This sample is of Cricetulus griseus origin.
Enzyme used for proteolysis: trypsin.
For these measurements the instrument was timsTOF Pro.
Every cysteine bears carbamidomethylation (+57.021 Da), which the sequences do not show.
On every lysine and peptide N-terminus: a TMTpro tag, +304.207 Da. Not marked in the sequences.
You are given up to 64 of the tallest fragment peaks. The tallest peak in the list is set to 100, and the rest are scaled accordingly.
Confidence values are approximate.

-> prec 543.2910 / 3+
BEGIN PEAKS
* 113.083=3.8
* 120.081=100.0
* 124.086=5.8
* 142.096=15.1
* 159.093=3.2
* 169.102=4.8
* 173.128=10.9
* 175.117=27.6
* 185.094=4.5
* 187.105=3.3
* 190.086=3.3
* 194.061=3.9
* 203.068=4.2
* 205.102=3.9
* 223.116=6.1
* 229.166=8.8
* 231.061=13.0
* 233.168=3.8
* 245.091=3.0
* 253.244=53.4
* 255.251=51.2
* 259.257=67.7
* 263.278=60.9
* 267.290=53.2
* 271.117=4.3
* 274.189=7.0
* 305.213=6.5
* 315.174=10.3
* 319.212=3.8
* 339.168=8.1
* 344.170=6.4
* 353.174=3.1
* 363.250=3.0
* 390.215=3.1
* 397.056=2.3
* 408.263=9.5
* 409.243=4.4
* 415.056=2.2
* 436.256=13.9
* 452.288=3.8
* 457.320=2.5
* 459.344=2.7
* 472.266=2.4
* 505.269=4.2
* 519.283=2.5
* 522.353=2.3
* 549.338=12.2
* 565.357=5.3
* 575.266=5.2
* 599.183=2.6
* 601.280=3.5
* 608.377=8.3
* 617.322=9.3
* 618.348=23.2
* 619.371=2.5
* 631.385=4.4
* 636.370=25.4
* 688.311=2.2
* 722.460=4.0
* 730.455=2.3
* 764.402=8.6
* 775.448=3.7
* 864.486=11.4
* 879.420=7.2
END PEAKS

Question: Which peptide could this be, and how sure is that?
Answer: MLSLDFLDDVR (prob. 0.99)

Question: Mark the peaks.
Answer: y1 +R at 175.117 | y2 +V at 274.189 | y5 +LDD at 617.322 | y6 +F at 764.402 | y7 +D at 879.420 | b1 +M at 436.256 | b2 +L at 549.338 | b3 +S at 636.370 | b5 +LD at 864.486 | a1 at 408.263 | a3 at 608.377 | F immonium at 120.081 | tag ion at 305.213

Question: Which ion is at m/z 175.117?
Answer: m/z 175.117 is identified as y1, representing the last residue (R), charge 1+.

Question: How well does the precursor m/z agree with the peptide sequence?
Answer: Against the calculated m/z of 543.2943, the error is -6.1 ppm.

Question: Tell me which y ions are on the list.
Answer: y1, y2, y5, y6 and y7.